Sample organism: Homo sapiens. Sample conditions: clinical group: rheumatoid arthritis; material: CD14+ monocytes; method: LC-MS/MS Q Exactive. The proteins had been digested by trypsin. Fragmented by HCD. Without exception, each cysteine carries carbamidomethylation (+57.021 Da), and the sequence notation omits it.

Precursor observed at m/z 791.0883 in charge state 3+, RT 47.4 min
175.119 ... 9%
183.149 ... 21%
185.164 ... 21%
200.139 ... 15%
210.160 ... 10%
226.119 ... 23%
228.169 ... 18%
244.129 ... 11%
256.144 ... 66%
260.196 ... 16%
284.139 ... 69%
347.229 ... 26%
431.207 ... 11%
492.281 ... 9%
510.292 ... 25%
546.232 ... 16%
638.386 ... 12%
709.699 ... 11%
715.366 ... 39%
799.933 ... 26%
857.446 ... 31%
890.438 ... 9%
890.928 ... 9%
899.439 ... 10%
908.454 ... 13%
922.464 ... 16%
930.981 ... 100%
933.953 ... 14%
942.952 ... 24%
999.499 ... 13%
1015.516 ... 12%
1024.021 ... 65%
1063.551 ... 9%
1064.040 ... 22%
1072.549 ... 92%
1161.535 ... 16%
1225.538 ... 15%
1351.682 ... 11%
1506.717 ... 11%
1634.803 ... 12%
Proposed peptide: KVPWFDQQNGRTYLKYSIK
Estimated probability: 99%
Could also be: nothing close
Chemical formula: C111H167N29O29 | Calculated mass: 2370.2485 Da | Error: -2.3 ppm | Intensity explained: 72% | Bonds covered: 9 of 18 | Measured neutral mass: 2370.243 Da | Order not shown by the fragments: K1-V2, Q7-L14, I18-K19
Labelled peaks:
210.160 → b2-H2O
228.169 → b2
256.144 → int. PW-CO
260.196 → y2
284.139 → int. PW
347.229 → y3
431.207 → int. PWF
492.281 → y4-H2O
510.292 → y4
546.232 → int. PWFD
638.386 → y5
715.366 → y17³⁺
799.933 → y13²⁺
857.446 → y14²⁺
922.464 → y15-NH3²⁺
930.981 → y15²⁺
1015.516 → y16-NH3²⁺
1024.021 → y16²⁺
1063.551 → y17-H2O²⁺
1064.040 → y17-NH3²⁺
1072.549 → y17²⁺